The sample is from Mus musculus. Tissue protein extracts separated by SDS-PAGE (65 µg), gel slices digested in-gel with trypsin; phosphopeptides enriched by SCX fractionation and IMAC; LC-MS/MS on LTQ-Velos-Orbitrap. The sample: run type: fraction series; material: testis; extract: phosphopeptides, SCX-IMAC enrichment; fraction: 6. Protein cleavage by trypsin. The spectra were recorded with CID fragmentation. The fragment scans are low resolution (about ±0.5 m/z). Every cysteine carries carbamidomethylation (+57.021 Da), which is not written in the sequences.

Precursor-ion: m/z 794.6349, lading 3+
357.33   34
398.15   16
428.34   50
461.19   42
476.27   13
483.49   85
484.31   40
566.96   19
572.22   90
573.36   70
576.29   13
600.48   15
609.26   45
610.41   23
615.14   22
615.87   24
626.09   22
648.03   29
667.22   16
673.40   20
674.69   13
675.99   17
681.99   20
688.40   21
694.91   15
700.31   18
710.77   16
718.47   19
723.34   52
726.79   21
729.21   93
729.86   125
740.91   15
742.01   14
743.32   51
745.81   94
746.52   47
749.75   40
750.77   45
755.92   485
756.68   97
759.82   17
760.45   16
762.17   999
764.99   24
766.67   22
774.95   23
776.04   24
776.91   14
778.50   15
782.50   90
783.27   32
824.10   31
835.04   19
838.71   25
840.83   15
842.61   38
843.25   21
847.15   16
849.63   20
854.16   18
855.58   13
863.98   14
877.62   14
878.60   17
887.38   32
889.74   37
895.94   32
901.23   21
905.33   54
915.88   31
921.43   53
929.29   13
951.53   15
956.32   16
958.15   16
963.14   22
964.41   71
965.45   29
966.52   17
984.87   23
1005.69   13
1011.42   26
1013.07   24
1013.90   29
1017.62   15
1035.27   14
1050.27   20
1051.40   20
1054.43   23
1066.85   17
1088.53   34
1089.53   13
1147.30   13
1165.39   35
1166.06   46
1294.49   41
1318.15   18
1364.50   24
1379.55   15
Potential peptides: {"SGSEDEMKDADES[Phospho]PGS[Phospho]GDAPLK": 0.99}
Modified residues: phosphorylation on S13 and phosphorylation on S16
Share of listed intensity explained: 32%
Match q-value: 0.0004
Taxon: Mus musculus
Measured neutral mass: 2380.883 Da
Residues the ladder does not order: S1-E4, D5-D11, P14-D18, P20-K22
Fragment assignments: 357.33 [y3]; 428.34 [y4]; 921.43 [y9]; 1088.53 [y10]; 609.26 [y11++]; 1011.42 [y18++]; 1165.39 [b11]; 1294.49 [b12]; 774.95 [y15-H3PO4++]; 964.41 [b19-H3PO4++]; 1013.07 [b20-H3PO4++]; 762.17 [precursor-H3PO4+++]; 1089.53 [y10 iso1]